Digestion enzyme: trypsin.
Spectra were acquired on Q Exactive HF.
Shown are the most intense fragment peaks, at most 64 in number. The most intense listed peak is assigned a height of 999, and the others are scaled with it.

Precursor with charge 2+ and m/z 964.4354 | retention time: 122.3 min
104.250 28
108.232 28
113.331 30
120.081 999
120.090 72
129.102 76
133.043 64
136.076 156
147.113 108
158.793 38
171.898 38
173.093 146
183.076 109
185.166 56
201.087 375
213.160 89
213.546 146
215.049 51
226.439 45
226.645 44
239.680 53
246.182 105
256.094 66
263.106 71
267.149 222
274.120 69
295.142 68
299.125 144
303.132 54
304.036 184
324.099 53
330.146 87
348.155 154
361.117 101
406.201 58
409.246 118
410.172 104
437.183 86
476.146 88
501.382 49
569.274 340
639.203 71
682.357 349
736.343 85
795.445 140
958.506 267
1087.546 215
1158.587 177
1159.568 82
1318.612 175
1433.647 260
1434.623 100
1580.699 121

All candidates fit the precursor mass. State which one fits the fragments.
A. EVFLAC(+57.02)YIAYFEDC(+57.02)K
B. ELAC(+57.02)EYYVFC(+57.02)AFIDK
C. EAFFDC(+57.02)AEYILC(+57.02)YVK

It's C: EAFFDC(+57.02)AEYILC(+57.02)YVK. Matches (b and y ions) = 1 for A, 1 for B and 14 for C.

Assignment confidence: 0.99
Matched peaks: imm(F) (120.081), y(1)-H2O (129.102), imm(C(cam)) (133.043), imm(Y) (136.076), y(1) (147.113), a(2) (173.093), b(2)-H2O (183.076), b(2) (201.087), y(2) (246.182), internal FF-CO (267.149), internal LC(+57.02) (274.120), internal FF (295.142), internal C(+57.02)Y (324.099), b(3)-H2O (330.146), b(3) (348.155), internal C(+57.02)AE (361.117), y(3) (409.246), internal FFD (410.172), internal LC(+57.02)Y (437.183), internal DC(+57.02)AE (476.146), y(4) (569.274), y(5) (682.357), y(6) (795.445), y(7) (958.506), y(8) (1087.546), y(9) (1158.587), y(10) (1318.612), y(11) (1433.647), y(12) (1580.699)